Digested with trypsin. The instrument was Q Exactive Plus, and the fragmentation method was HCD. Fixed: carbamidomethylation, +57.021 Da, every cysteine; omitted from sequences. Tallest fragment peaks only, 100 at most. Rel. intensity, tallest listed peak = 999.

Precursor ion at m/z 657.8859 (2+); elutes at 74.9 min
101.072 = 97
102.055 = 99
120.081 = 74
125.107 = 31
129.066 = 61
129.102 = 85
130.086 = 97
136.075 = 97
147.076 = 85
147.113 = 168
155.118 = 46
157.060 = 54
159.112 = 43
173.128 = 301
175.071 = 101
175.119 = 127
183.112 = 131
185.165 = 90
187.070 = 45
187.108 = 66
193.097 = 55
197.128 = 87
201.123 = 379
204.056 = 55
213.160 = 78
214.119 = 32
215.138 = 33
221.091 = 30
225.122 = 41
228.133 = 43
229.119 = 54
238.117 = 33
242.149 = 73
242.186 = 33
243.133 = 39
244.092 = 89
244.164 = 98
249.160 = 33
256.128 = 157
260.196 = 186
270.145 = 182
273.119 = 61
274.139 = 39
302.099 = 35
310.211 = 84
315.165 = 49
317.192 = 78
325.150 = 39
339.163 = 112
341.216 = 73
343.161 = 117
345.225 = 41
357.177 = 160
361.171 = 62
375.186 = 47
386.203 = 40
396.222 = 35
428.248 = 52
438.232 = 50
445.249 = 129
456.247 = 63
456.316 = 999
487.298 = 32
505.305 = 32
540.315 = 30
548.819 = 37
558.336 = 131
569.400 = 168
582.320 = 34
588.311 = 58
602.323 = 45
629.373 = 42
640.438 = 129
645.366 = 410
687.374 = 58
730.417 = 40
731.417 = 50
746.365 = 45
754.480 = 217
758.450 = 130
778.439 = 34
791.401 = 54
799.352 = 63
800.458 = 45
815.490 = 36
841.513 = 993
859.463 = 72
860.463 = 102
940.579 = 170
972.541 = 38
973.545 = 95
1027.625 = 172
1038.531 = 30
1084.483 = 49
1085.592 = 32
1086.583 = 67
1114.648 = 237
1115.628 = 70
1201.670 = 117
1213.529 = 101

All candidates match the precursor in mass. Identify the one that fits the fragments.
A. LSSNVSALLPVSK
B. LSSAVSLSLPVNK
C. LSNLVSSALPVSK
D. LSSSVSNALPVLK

Choice D, LSSSVSNALPVLK. The matched b and y ions number 5 for A, 5 for B, 6 for C and 13 for D.

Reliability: high, 99%
Matched peaks: y1-H2O (129.102), y1-NH3 (130.086), int SS-CO (147.076), y1 (147.113), int SS-H2O (157.060), int SV-CO (159.112), a2 (173.128), int SS (175.071), b2-H2O (183.112), int VL-CO (185.165), int SV (187.108), int PV (197.128), b2 (201.123), int VL (213.160), y2-H2O (242.186), int SSV-H2O (256.128), y2 (260.196), b3-H2O (270.145), int SNA (273.119), int SSV (274.139), int LPV (310.211), b4-H2O (357.177), int SSSV (361.171), b4 (375.186), int SNAL (386.203), int NALP (396.222), b5-H2O (456.247), y4 (456.316), y10-H2O 2+ (505.305), y11-H2O 2+ (548.819), y5 (569.400), y6 (640.438), b8 (746.365), y7 (754.480), y8 (841.513), y9 (940.579), y11 (1114.648), y12 (1201.670)
Apparently also in the isolation window: VEGDLLVGADGIR, 2+, precursor 657.36. Ions: y1 (175.119), b2 (229.119), y3 (345.225), y6 (588.311), y7 (687.374), y8 (800.458), y11 (1085.592)